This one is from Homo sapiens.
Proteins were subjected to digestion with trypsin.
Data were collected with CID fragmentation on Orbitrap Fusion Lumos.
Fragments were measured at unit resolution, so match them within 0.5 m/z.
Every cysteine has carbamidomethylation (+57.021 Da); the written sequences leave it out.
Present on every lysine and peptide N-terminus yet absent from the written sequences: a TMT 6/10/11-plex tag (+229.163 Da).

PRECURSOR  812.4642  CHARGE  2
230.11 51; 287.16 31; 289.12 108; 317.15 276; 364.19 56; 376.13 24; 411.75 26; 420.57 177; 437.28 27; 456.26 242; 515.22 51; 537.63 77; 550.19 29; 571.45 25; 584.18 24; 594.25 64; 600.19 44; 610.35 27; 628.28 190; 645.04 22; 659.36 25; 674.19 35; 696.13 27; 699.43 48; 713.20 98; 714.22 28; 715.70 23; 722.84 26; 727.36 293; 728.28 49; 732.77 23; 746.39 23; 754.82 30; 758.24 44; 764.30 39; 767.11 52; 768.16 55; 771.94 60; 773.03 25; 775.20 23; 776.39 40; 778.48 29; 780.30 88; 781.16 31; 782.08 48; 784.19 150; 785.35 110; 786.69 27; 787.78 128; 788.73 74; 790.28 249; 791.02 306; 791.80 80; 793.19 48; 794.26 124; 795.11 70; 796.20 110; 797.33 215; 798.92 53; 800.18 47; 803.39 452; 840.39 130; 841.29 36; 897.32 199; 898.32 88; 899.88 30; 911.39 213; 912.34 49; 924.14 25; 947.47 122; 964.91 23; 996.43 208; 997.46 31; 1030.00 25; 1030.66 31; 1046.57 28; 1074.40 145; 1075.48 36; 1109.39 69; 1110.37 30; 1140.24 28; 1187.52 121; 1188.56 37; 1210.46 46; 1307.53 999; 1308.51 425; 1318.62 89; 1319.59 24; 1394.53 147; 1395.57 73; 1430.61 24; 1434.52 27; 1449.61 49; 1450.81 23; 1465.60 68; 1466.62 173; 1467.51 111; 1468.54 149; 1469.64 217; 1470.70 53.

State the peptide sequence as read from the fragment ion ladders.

The neutral mass of the precursor (m/z 812.4642, 2+) is 1622.914 Da.

The y ladder begins at 19.018 (water plus a proton) and is read from the C-terminus:
y? 550.19: +531.17 = an unresolved gap
y? 713.20: +163.01 = Y
y? 784.19: +70.99 = A
y? 897.32: +113.13 = L/I
y? 996.43: +99.11 = V
y? 1109.39: +112.96 = L/I
y? 1210.46: +101.07 = T
y? 1307.53: +97.07 = P
From the end of the y ladder to the whole peptide (MH+): 316.39 = S with the terminal +229.16

Series: b; read from: N-terminus; start: a proton (1.007):
b1 317.15: +316.14 = S with the terminal +229.16
b3 515.22: +198.07 = possibly P + T, or V + V (order not shown)
b4 628.28: +113.06 = L/I
b5 727.36: +99.08 = V
b6 840.39: +113.03 = L/I
b7 911.39: +71.00 = A
b8 1074.40: +163.01 = Y
b9 1187.52: +113.12 = L/I
b10 1318.62: +131.10 = M
b11 1449.61: +130.99 = M
Difference between MH+ less water and the last b ion: 156.30 = R

Peptide matched to the spectrum: SPTLVIAYLMMR, computed mass 1622.909 Da. The masses do not tell L from I, so that choice is not read from the ladders.

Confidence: 99%
Peak annotations: 1307.53 = y11, 803.39 = p-H2O++, 1308.51 = y11 iso1, 727.36 = b5, 317.15 = b1, 911.39 = b7, 996.43 = y8, 897.32 = y7, 628.28 = b4, 784.19 = y6, 1074.40 = b8, 840.39 = b6, 1187.52 = b9, 289.12 = a1, 713.20 = y5, 1318.62 = b10, 898.32 = y7 iso1, 1109.39 = y9, 515.22 = b3, 912.34 = b7 iso1, 1449.61 = b11, 728.28 = b5 iso1, 1210.46 = y10, 600.19 = a4, 1188.56 = b9 iso1, 1075.48 = b8 iso1, 841.29 = b6 iso1, 997.46 = y8 iso1, 1110.37 = y9 iso1, 550.19 = y4, 714.22 = y5 iso1, 696.13 = y5-NH3, 610.35 = b4-H2O, 1319.59 = b10 iso1